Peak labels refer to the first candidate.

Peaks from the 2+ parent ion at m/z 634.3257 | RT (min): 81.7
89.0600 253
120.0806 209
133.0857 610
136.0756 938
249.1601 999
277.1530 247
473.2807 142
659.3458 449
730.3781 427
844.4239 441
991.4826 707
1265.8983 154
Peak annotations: y4 473.2807; y6 +GE 659.3458; y7 +A 730.3781; y8 +N 844.4239; y9 +F 991.4826; b2 +YL 277.1530; a2 249.1601; imm F 120.0806; imm Y 136.0756
Suggested sequence: YLFNAGEGIQR [99%]
Molecular formula: C57H86N16O17; Calculated monoisotopic mass: 1266.6357 Da; Backbone bonds with an ion: 5 of 10; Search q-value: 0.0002; Protein match: ribonuclease Z (CHLRE_01g039900v5, A0A2K3E7B1); Taxon: Chlamydomonas reinhardtii; Order not fixed by the main ion series: Y1-L2, G6-E7, G8-R11

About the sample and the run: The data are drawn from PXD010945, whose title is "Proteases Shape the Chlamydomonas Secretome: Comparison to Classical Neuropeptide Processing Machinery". Biological source: Chlamydomonas reinhardtii. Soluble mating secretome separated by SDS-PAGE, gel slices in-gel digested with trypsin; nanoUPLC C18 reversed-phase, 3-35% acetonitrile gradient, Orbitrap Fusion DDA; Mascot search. Experimental condition: material: soluble secretome of mating gametes; extract: SDS-PAGE gel slice, tryptic digest. enzyme=trypsin. Spectra were acquired on Orbitrap Fusion.